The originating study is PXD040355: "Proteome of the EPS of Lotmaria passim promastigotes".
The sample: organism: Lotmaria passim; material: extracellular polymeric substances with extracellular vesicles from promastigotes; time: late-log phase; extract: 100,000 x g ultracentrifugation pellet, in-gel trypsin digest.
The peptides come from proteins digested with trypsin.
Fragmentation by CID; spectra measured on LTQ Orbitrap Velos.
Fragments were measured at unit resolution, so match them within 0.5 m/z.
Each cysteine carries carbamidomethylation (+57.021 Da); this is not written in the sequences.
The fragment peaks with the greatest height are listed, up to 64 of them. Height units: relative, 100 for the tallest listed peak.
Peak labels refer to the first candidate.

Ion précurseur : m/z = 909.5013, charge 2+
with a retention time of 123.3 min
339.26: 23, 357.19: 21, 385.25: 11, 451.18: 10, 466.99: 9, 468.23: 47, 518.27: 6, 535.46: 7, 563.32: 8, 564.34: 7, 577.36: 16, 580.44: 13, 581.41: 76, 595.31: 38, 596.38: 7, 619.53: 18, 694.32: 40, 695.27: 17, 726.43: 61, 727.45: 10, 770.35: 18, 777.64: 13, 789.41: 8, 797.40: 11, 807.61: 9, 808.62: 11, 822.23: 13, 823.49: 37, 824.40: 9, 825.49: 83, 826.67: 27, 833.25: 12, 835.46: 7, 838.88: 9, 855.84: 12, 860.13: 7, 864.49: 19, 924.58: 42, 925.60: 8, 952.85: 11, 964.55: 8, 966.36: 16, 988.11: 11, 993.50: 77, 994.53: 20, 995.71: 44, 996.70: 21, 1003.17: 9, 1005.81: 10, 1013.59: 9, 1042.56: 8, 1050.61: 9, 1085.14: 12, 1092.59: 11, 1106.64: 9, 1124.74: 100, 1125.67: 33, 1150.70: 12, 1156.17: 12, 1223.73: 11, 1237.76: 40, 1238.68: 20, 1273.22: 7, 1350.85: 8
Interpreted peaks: 385.25 [y3 +THK] | 595.31 [y5 +PI] | 726.43 [y6 +M] | 825.49 [y7 +V] | 924.58 [y8 +V] | 995.71 [y9 +A] | 1124.74 [y10 +E] | 1237.76 [y11 +I] | 619.53 [y11^2+] | 1350.85 [y12 +L] | 797.40 [y14^2+ +NE] | 339.26 [b3 +(-17.03)-QIN] | 468.23 [b4 +E] | 581.41 [b5 +L] | 694.32 [b6 +I] | 823.49 [b7 +E] | 993.50 [b9 +AV] | 1092.59 [b10 +V] | 1223.73 [b11 +M] | 577.36 [y5-H2O] | 1106.64 [y10-H2O] | 451.18 [b4-NH3] | 563.32 [b5-H2O] | 596.38 [y5 isotope] | 695.27 [b6 isotope] | 727.45 [y6 isotope] | 824.40 [b7 isotope] | 826.67 [y7 isotope] | 925.60 [y8 isotope] | 994.53 [b9 isotope] | 996.70 [y9 isotope] | 1125.67 [y10 isotope] | 1238.68 [y11 isotope]
Proposed peptide: (-17.03)-QINELIEAVVMPITHK, 99%
Mods: cyclisation to pyroglutamate on the N-terminus | Molecular formula: C82H136N20O24S | Monoisotopic mass: 1816.9757 Da | Mass error: +6.8 ppm | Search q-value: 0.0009